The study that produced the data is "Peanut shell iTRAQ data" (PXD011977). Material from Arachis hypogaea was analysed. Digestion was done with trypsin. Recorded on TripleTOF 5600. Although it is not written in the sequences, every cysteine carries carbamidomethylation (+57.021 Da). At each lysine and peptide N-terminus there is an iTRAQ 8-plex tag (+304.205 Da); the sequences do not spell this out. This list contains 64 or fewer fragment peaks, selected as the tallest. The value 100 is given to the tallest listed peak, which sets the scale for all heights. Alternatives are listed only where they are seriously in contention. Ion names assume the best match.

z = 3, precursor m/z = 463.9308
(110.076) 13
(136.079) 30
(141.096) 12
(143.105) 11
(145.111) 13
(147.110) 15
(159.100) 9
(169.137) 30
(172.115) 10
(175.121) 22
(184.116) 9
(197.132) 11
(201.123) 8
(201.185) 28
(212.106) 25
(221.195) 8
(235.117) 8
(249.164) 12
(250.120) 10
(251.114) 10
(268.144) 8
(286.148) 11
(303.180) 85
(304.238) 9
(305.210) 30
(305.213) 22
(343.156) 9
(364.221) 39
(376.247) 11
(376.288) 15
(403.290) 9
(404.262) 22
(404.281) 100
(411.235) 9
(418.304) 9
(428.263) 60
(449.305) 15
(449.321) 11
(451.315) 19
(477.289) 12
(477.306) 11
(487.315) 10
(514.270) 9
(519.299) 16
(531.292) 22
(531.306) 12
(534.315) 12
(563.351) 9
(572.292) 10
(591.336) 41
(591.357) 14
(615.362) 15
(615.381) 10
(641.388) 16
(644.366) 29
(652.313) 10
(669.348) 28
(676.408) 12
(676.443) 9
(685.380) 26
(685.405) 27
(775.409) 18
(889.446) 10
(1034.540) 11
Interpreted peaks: {"404.281": "b1", "303.180": "y2", "644.366": "y5", "175.121": "y1", "531.292": "y4", "305.213": "whole tag", "775.409": "y6", "376.288": "a1", "286.148": "y2-NH3", "889.446": "y7", "615.381": "b3", "514.270": "y4-NH3"}
Possible identities:
* VPNMILDQR - confident, 99%
Modified residues: only the fixed ones
Calculated mass: 1388.7753 Da
Matched intensity: 30%
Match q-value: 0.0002
Order taken from the database: L6-D7